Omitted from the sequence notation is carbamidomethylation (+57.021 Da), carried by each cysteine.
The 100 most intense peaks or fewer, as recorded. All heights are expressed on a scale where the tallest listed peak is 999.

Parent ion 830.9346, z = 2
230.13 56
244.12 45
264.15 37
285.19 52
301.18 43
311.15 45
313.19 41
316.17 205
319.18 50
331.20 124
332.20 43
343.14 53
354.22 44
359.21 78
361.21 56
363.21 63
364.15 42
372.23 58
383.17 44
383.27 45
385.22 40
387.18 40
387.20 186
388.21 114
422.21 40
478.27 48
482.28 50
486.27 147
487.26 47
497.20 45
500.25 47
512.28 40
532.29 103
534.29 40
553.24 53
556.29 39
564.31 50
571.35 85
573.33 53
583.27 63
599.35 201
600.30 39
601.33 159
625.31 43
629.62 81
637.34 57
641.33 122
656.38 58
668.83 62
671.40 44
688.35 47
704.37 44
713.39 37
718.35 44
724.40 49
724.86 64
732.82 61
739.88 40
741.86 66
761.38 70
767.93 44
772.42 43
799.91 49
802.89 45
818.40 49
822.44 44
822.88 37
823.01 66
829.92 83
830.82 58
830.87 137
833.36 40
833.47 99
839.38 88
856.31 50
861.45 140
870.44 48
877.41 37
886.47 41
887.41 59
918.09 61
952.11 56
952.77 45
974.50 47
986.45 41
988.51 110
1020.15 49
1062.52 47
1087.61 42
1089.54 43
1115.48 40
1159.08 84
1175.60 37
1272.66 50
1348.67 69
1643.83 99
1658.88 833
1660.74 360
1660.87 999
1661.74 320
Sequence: AAGISTATLYAYFPSK (moderate); alternatively PFAAVINSAAWTAVDK (very low)
Another sequence also explains some of the peaks.
Annotated peaks under the best match:
- 313.19: b_4
- 331.20: y_3
- 332.20: y_3+i
- 478.27: y_4
- 641.33: y_5
- 988.51: y_8
- 1348.67: y_12

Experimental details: The analysed material came from Caulobacter vibrioides NA1000. Peptides were produced with trypsin as the protease. Tandem mass spectra were obtained on timsTOF Pro.